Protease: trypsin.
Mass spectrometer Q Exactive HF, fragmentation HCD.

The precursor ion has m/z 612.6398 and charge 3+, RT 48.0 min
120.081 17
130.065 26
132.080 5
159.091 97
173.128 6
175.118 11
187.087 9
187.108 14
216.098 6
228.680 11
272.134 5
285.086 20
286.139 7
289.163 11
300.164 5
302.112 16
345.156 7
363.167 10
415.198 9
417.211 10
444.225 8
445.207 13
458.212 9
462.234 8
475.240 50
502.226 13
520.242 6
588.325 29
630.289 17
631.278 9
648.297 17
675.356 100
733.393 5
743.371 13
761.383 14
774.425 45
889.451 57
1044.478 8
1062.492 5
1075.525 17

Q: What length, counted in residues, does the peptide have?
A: Residues: 15.

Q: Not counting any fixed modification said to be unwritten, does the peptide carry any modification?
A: No, there is none to report.

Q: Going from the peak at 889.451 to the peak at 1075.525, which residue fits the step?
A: The step is 186.074; tryptophan (W) has residue mass 186.079 and matches it.

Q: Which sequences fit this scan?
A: QSFVGEIWDVSLWNR, probability 0.99

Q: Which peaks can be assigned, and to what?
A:
120.081 imm F
159.091 imm W
175.118 y1
187.108 internal VS
216.098 b2
272.134 y2-NH3
286.139 internal VGE
289.163 y2
302.112 internal WD
345.156 b3-H2O
363.167 b3
415.198 internal IWD
444.225 b4-H2O
445.207 b4-NH3
458.212 y3-NH3
462.234 b4
475.240 y3
502.226 b5-NH3
588.325 y4
630.289 b6-H2O
631.278 b6-NH3
648.297 b6
675.356 y5
733.393 a7
743.371 b7-H2O
761.383 b7
774.425 y6
889.451 y7
1044.478 b9-H2O
1062.492 b9
1075.525 y8

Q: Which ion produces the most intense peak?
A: The peak at m/z 675.356 belongs to y5, i.e. the last 5 residues (SLWNR), charge 1+.

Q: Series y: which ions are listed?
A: y1, y2, y3, y4, y5, y6, y7 and y8.